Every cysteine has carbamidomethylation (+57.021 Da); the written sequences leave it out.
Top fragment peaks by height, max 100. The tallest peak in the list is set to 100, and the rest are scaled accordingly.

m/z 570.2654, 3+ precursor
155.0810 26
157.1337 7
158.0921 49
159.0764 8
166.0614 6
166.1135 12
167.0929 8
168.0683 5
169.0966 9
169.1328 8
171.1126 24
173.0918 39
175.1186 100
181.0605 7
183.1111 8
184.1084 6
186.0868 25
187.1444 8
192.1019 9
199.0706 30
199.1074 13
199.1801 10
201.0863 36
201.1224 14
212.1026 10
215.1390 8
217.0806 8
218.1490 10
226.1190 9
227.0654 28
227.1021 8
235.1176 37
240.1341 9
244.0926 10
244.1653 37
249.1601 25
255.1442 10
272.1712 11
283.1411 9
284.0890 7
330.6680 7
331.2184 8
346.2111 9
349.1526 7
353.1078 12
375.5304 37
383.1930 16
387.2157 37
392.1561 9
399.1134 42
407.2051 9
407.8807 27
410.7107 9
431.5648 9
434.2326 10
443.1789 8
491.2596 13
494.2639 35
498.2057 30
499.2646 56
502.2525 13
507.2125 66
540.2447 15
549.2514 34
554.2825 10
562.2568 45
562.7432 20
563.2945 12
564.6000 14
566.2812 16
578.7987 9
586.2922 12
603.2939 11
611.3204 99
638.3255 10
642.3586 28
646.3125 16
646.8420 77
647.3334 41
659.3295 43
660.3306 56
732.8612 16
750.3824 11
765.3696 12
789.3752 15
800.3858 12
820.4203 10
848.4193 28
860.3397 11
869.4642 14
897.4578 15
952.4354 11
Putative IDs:
- EDGDAPHVDLEAERR [almost certain]
Calculated mass: 1707.7812 Da; Precursor error: -4.0 ppm; Explained intensity: 29%; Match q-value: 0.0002; Protein match: Phosphoribosylformylglycinamidine synthase subunit PurL (purL, Q5LS98); Organism: Ruegeria pomeroyi; Order not shown by the fragments: E1-D2, G3-D4, P6-H7, V8-D9, L10-E13
Fragment matches:
y1-NH3 158.09
y2(2+) 166.11
y1 175.12
a2 217.08
b2-H2O 227.07
int(GDA) 244.09
b3-H2O 284.09
y2 331.22
y6(2+) 387.22
b4-H2O 399.11
y8(2+) 494.26
y9-NH3(2+) 554.28
y10(2+) 611.32
y11-NH3(2+) 638.33
y11(2+) 646.84
y13(2+) 732.86

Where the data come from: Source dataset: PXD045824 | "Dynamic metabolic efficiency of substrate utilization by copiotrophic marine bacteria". The study's record names Alteromonas macleodii and Ruegeria pomeroyi DSS-3. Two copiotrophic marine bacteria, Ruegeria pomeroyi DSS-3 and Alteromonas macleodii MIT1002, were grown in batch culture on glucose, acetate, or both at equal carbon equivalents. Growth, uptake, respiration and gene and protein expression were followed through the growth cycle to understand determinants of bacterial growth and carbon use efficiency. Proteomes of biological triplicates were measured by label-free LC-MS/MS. The sample: strain: DSS-3; material: cells; medium: acetate. Proteins were subjected to digestion with trypsin. Spectrometer: Orbitrap Fusion.